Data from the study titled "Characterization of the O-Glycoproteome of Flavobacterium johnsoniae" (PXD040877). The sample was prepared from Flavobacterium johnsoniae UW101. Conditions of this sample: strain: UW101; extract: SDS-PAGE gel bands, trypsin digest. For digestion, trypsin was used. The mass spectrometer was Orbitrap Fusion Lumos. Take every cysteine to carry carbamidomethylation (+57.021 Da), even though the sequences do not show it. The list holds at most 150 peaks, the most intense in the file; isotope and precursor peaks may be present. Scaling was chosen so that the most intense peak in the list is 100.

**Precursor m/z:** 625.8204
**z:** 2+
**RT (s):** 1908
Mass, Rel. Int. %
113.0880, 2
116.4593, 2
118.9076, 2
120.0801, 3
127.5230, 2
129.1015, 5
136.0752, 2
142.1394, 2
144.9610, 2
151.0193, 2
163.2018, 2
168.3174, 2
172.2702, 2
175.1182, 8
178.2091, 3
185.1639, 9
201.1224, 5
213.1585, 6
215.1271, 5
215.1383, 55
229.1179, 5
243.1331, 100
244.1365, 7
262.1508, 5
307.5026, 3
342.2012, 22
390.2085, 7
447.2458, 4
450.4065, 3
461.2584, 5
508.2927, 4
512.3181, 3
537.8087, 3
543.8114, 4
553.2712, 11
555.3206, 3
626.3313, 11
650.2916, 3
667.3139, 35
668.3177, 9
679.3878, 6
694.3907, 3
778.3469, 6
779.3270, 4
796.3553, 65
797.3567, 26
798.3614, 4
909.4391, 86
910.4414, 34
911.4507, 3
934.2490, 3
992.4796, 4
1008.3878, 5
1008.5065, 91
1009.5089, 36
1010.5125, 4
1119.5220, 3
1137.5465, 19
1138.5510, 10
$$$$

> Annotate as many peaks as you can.
175.1182  y(1) +R
262.1508  y(2) +S
390.2085  y(3) +Q
553.2712  y(4) +Y
667.3139  y(5) +N
796.3553  y(6) +E
909.4391  y(7) +L
1008.5065  y(8) +V
1137.5465  y(9) +E
243.1331  b(2) +IE
342.2012  b(3) +V
650.2916  y(5)-NH3
778.3469  y(6)-H2O
779.3270  y(6)-NH3
215.1383  a(2)
185.1639  int VL-CO
201.1224  int EV-CO
213.1585  int VL
229.1179  int EV
136.0752  immonium Y
244.1365  b(2) 13C
668.3177  y(5) 13C
797.3567  y(6) 13C
798.3614  y(6) 13C2
910.4414  y(7) 13C
911.4507  y(7) 13C2
1009.5089  y(8) 13C
1010.5125  y(8) 13C2
1138.5510  y(9) 13C

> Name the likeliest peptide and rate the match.
IEVLENYQSR, probability 0.99